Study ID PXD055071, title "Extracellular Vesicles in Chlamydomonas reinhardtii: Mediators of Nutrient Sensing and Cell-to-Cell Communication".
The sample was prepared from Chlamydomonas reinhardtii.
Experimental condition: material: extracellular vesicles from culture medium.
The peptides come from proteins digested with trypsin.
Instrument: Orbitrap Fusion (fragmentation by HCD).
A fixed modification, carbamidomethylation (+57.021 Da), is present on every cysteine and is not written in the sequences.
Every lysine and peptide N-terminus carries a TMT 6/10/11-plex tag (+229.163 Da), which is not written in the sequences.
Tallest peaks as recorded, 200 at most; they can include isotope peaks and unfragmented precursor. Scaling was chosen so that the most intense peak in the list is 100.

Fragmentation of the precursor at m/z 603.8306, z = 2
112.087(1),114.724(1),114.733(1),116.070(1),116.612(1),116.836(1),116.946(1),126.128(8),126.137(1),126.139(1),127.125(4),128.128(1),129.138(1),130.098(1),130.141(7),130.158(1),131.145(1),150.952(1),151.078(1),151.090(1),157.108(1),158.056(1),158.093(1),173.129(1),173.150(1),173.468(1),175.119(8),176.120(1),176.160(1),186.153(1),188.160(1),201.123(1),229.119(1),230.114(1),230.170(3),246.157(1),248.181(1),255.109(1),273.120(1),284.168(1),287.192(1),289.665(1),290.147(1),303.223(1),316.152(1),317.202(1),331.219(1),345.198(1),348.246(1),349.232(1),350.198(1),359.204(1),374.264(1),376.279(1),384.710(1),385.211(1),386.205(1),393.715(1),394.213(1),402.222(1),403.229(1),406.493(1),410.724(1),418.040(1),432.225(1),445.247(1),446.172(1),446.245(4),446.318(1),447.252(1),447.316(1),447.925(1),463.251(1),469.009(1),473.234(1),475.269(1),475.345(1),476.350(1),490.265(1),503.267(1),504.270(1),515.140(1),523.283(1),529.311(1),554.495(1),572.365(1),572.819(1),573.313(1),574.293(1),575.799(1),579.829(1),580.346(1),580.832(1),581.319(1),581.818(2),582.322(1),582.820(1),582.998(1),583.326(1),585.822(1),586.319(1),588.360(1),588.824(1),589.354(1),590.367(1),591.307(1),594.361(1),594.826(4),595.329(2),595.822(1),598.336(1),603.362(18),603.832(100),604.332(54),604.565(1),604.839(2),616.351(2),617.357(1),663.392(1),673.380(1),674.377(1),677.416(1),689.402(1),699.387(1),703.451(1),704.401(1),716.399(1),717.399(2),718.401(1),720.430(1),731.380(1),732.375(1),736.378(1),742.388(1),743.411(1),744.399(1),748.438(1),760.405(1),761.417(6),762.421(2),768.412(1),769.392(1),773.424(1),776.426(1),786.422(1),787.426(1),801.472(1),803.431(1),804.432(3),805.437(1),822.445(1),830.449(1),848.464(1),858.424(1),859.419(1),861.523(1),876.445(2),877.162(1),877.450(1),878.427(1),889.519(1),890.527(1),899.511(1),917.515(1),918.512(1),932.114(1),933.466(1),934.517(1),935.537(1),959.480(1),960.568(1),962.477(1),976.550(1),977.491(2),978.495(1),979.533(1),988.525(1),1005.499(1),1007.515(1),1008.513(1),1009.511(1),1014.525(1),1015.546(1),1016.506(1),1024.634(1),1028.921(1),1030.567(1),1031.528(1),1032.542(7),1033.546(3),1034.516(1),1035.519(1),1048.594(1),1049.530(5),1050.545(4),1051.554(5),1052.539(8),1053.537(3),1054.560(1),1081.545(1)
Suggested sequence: TDGLTSLDR, probability 0.99
Elemental formula: C47[13C]4H88N13[15N]O19
Precursor error: +1.0 ppm
Share of listed intensity explained: 76%
Source protein: Ribulose bisphosphate carboxylase large chain (rbcL, P00877)
Protein positions: 71-79
Protein's organism: Chlamydomonas reinhardtii
Precursor neutral mass: 1205.647 Da
Residues whose order the peaks leave open: none
Peak assignments:
- 175.119: y1
- 290.147: y2
- 403.229: y3
- 490.265: y4
- 591.307: y5
- 704.401: y6
- 761.417: y7
- 876.445: y8
- 331.219: b1
- 446.245: b2
- 503.267: b3
- 616.351: b4
- 717.399: b5
- 804.432: b6
- 917.515: b7
- 1032.542: b8
- 157.108: y1-H2O
- 158.093: y1-NH3
- 273.120: y2-NH3
- 386.205: y3-NH3
- 473.234: y4-NH3
- 743.411: y7-H2O
- 858.424: y8-H2O
- 859.419: y8-NH3
- 598.336: b4-H2O
- 699.387: b5-H2O
- 786.422: b6-H2O
- 899.511: b7-H2O
- 1014.525: b8-H2O
- 303.223: a1
- 475.269: a3
- 588.360: a4
- 689.402: a5
- 889.519: a7
- 594.826: p-H2O++
- 603.832: p++
- 173.129: int(SL-CO)
- 201.123: int(SL)
- 229.119: int(LD)
- 316.152: int(SLD)
- 112.087: Imm-R-NH3
- 230.170: whole tag
- 126.128: reporter ion
- 126.137: reporter ion
- 127.125: reporter ion
- 128.128: reporter ion
- 129.138: reporter ion
- 130.141: reporter ion
- 131.145: reporter ion
- 176.120: y1 iso1
- 447.252: b2 iso1
- 504.270: b3 iso1
- 595.329: p-H2O++ iso1
- 604.332: p++ iso1
- 604.839: p++ iso2
- 617.357: b4 iso1
- 718.401: b5 iso1
- 762.421: y7 iso1
- 787.426: b6-H2O iso1
- 805.437: b6 iso1
- 877.450: y8 iso1
- 890.527: a7 iso1
- 918.512: b7 iso1
- 1033.546: b8 iso1